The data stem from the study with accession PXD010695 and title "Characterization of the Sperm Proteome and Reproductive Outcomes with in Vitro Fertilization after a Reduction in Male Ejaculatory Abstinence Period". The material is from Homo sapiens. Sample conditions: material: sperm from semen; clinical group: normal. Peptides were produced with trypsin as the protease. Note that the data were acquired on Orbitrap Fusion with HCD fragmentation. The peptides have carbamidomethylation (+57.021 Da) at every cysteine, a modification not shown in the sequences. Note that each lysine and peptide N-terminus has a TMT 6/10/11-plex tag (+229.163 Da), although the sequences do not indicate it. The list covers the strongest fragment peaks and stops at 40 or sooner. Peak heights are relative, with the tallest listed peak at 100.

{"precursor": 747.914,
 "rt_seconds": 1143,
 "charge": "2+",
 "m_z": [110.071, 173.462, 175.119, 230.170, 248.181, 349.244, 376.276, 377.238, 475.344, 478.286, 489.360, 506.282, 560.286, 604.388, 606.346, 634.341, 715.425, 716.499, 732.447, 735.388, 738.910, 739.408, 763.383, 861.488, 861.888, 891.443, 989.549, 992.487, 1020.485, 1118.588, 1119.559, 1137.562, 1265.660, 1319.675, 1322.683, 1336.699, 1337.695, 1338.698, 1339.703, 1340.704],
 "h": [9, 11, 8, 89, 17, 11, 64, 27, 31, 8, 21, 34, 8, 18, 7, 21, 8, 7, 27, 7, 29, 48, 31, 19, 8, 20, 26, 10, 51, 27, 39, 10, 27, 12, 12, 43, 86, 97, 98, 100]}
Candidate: FEQEQEVK
Confidence in the match: near certain, 99%
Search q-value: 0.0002
Protein match: Dynein regulatory complex subunit 7 (DRC7, Q8IY82)
Precursor neutral mass: 1493.813 Da
Assignments: tag ion (230.170) | a1 (349.244) | y1 (376.276) | b1 (377.238) | y2 (475.344) | a2 (478.286) | b2 (506.282) | y3 (604.388) | a3 (606.346) | b3 (634.341) | y4-NH3 (715.425) | y4 (732.447) | a4 (735.388) | precursor-H2O^2+ (738.910) | precursor-NH3^2+ (739.408) | b4 (763.383) | y5 (861.488) | b5 (891.443) | y6 (989.549) | a6 (992.487) | b6 (1020.485) | y7 (1118.588) | b7 (1119.559)